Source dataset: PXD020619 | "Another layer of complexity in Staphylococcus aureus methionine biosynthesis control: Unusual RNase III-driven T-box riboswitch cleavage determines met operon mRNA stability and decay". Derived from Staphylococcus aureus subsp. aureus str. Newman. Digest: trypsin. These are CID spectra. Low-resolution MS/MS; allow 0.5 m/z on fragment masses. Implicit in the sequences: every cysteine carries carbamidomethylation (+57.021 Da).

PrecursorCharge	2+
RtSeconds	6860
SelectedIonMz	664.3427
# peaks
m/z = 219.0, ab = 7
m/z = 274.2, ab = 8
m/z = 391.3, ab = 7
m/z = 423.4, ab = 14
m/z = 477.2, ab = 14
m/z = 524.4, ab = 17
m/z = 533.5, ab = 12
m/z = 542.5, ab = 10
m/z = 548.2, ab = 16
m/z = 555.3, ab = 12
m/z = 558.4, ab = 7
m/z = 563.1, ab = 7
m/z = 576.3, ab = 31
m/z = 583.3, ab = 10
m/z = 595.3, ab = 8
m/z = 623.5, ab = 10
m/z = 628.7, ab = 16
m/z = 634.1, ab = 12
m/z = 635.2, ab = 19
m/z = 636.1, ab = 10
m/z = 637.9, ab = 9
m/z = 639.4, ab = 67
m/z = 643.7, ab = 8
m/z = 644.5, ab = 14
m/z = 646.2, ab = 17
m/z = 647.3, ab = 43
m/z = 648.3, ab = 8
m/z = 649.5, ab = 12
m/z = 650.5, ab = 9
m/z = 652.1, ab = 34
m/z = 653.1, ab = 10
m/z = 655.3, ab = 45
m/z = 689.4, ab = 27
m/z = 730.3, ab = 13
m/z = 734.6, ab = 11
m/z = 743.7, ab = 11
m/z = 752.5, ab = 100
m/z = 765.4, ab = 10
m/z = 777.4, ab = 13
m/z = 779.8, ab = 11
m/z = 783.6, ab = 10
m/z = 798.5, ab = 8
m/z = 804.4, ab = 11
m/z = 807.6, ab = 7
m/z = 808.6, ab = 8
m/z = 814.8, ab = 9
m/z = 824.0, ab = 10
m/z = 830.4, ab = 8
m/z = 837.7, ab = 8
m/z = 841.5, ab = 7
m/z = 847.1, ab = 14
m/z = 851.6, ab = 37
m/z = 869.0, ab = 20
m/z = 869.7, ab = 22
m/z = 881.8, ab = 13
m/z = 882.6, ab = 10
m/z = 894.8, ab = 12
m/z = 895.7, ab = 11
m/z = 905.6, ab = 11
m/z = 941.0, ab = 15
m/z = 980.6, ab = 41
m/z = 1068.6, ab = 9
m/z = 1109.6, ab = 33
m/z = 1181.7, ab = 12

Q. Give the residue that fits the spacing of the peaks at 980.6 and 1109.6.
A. Between the peaks lies a gap of 129.0, matching glutamate (E), for which the residue mass is 129.0.

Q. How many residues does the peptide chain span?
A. 11 residues.

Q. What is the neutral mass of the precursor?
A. From (m/z − 1.00728) × 2 we get 1326.671 Da.

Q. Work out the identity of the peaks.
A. [(423.4, "y3"), (524.4, "y4"), (639.4, "y5"), (752.5, "y6"), (851.6, "y7"), (980.6, "y8"), (1109.6, "y9"), (555.3, "y9++"), (219.0, "b2"), (477.2, "b4"), (576.3, "b5"), (689.4, "b6"), (804.4, "b7"), (905.6, "b8"), (1068.6, "b9"), (1181.7, "b10"), (558.4, "b5-H2O"), (655.3, "precursor-H2O++")]

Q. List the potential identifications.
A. AFEEVLDTYLK (confident)

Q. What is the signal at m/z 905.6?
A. The peak at m/z 905.6 belongs to b8, i.e. the first 8 residues (AFEEVLDT), charge 1+.